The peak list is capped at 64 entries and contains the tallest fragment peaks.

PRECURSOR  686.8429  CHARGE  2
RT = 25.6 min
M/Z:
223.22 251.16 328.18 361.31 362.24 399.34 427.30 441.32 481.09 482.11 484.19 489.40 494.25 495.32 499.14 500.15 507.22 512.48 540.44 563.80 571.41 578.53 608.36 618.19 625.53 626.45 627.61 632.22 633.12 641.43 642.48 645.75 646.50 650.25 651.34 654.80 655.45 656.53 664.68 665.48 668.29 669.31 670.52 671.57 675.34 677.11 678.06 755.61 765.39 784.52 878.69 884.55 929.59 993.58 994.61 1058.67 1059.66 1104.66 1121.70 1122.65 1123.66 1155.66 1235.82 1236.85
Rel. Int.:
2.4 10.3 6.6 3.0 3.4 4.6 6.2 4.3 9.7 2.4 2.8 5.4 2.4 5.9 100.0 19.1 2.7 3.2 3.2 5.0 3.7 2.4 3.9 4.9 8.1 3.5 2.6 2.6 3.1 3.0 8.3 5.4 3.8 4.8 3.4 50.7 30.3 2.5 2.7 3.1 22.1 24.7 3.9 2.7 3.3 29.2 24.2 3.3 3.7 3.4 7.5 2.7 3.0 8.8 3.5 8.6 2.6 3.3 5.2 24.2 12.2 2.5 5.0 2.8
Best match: HLQ[Deamidated]DLM[Oxidation]EGLTAK, probability 0.98
Mods: deamidation on Q3 and oxidation on M6; Chemical formula: C58H97N15O21S; Error: +0.6 ppm; Matched intensity: 19%; Bonds covered: 7 of 11; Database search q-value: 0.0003; Precursor neutral mass: 1371.671 Da
What each peak is:
489.40 → y5+
765.39 → y7+
878.69 → y8+
993.58 → y9+
1122.65 → y10+
1235.82 → y11+
251.16 → b2+
495.32 → b4+
608.36 → b5+
884.55 → b7+
1155.66 → b10+
1104.66 → y10-H2O+
362.24 → b3-H2O+
223.22 → a2+
994.61 → y9+ 13C
1123.66 → y10+ 13C
1236.85 → y11+ 13C

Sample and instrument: Species of origin: Homo sapiens. Sample details: strain: HEK293T; material: cells; treatment: bait: MALAT1-targeting guide RNA; method: CARPID proximity labelling, LC-MS/MS. Cleavage enzyme: trypsin. Low-resolution MS/MS; allow 0.5 m/z on fragment masses.